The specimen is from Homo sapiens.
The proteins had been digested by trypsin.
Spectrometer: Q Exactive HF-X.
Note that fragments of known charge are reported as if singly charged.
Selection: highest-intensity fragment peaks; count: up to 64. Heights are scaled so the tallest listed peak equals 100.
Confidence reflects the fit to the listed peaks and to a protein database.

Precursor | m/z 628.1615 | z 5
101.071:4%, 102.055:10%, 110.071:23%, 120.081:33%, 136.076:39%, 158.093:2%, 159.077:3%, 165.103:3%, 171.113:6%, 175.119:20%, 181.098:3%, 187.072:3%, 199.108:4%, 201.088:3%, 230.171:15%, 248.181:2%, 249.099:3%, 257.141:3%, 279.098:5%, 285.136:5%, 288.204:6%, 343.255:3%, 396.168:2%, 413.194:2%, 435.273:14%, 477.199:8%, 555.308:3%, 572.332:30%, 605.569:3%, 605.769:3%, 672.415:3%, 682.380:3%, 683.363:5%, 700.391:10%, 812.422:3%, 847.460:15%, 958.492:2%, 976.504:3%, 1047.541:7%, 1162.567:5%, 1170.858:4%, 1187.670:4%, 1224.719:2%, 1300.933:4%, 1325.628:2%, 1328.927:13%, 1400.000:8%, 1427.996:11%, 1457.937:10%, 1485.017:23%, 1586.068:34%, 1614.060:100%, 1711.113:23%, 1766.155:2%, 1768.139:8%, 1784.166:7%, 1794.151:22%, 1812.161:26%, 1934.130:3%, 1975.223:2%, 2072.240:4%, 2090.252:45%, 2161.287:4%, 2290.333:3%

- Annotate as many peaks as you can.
  y1 +R = 175.119; y2 +L = 288.204; y3 +F = 435.273; y4 +H = 572.332; y5 +Q = 700.391; y6 +F = 847.460; y7 +E = 976.504; y8 +A = 1047.541; y9 +D = 1162.567; y10 +Y = 1325.628; b1 +[+229.1629]-I = 343.255; b4 +K[+229.1629]LK[+229.1629] = 1170.858; b6 +GT = 1328.927; b7 +V = 1427.996; b8 +G = 1485.017; b9 +E = 1614.060; b10 +P = 1711.113; b11 +T = 1812.161; b12 +Y = 1975.223; b13 +D = 2090.252; b14 +A = 2161.287; b15 +E = 2290.333; y1-NH3 = 158.093; y4-NH3 = 555.308; y5-NH3 = 683.363; y7-H2O = 958.492; b11-H2O = 1794.151; b13-H2O = 2072.240; a6 = 1300.933; a7 = 1400.000; a9 = 1586.068; a11 = 1784.166; internal GT = 159.077; internal PT-CO = 171.113; internal PT-H2O = 181.098; internal GE = 187.072; internal PT = 199.108; internal AE = 201.088; internal HF-CO = 257.141; internal YD = 279.098; internal HF = 285.136; internal FQH = 413.194; internal PTYD = 477.199; imm. Q = 101.071; imm. E = 102.055; imm. H = 110.071; imm. F = 120.081; imm. Y = 136.076; cleaved tag = 230.171

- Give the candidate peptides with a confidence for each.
  1) [+229.1629]-IK[+229.1629]LK[+229.1629]GTVGEPTYDAEFQHFLR (0.99)

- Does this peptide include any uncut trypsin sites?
  2; cleavage was missed after K2 and K4.

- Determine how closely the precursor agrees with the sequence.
  The calculated m/z comes out at 628.1611, for an error of +0.7 ppm.

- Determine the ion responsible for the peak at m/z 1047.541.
  You are looking at y8 at m/z 1047.541, which corresponds to the last 8 residues (AEFQHFLR), charge 1+.

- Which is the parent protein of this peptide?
  Cytoplasmic dynein 1 heavy chain 1 (DYNC1H1, Q14204), residues 3890 to 3910.